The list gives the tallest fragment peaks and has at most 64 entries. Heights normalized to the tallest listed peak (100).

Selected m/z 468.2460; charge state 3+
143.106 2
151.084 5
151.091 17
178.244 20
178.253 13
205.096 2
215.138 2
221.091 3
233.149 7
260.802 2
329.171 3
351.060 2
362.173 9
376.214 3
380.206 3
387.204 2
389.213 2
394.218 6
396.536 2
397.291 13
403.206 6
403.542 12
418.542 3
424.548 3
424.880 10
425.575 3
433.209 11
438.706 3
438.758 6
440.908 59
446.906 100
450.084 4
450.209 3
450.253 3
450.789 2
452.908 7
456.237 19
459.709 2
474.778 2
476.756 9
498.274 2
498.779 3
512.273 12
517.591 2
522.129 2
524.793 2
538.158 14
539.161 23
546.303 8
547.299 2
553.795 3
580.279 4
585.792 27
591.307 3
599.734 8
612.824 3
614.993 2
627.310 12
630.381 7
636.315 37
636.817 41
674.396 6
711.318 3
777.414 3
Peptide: RIFEKMFAM[Oxidation]TL
How sure: 0.99
Formula: C64H103N15O16S2
Calculated monoisotopic mass: 1401.7149 Da
Error: +0.9 ppm
Share of listed intensity explained: 31%
Cleavages seen: 6 of 10
From protein: Nck-associated protein 1-like (NCKAP1L, P55160)
Position in protein: 546-556
Neutral mass: 1401.716 Da
Stretches of unproven order: R1-E4, M6-F7
Ions assigned:
215.14 → y2-H2O
233.15 → y2
362.17 → y3-H2O
394.22 → b6-H2O^2+
433.21 → y4-H2O
476.76 → b7^2+
512.27 → b8^2+
546.30 → b4
580.28 → y5-H2O
585.79 → b9^2+
627.31 → b10-H2O^2+
636.32 → b10^2+
636.82 → b10^2+ M+1
674.40 → b5
711.32 → y6-H2O

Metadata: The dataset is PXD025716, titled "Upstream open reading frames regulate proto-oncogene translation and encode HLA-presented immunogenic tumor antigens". The biological material was derived from Homo sapiens. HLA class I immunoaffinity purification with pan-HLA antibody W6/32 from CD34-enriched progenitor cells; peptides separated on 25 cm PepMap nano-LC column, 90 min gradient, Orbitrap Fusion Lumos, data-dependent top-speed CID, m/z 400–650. These are peptides measured without any protease digest. MS2 fragmentation method: CID.